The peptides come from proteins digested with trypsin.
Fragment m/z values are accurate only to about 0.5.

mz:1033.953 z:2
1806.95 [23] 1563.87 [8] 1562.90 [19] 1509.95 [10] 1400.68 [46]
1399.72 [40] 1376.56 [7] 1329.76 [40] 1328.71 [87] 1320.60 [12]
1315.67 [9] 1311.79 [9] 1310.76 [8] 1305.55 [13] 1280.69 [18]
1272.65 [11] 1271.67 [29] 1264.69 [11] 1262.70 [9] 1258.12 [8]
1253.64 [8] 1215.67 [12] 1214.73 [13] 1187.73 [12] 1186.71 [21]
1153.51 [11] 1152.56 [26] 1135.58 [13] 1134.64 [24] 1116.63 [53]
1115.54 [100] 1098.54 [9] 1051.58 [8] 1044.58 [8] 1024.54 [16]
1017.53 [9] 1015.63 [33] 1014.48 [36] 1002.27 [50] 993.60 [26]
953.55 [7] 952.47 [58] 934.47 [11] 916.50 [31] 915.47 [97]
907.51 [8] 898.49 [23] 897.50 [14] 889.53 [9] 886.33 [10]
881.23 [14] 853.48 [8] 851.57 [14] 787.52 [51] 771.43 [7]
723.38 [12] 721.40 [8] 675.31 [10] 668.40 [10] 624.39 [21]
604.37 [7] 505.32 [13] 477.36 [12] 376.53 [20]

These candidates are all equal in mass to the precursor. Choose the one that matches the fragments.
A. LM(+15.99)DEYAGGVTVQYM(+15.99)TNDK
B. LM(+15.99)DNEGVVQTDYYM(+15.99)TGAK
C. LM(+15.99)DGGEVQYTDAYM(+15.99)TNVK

Best fit: A
b and y ions matched to peaks: 19 for A, 3 for B and 4 for C.

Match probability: 0.99
Labelled peaks:
m/z 477.36: y4
m/z 624.39: y5
m/z 787.52: y6
m/z 915.47: y7
m/z 1014.48: y8
m/z 1115.54: y9
m/z 1214.73: y10
m/z 1271.67: y11
m/z 1328.71: y12
m/z 1399.72: y13
m/z 1562.90: y14
m/z 1806.95: y16
m/z 505.32: b4
m/z 668.40: b5
m/z 853.48: b8
m/z 952.47: b9
m/z 1152.56: b11
m/z 1280.69: b12
m/z 897.50: y7-H2O
m/z 898.49: y7-NH3
m/z 1098.54: y9-NH3
m/z 1253.64: y11-H2O
m/z 1310.76: y12-H2O
m/z 721.40: b6-H2O
m/z 934.47: b9-H2O
m/z 1134.64: b11-H2O
m/z 1262.70: b12-H2O
m/z 376.53: y3 or b3
m/z 916.50: y7 isotope
m/z 953.55: b9 isotope
m/z 1116.63: y9 isotope
m/z 1135.58: b11-H2O isotope
m/z 1153.51: b11 isotope
m/z 1215.67: y10 isotope
m/z 1272.65: y11 isotope
m/z 1329.76: y12 isotope
m/z 1563.87: y14 isotope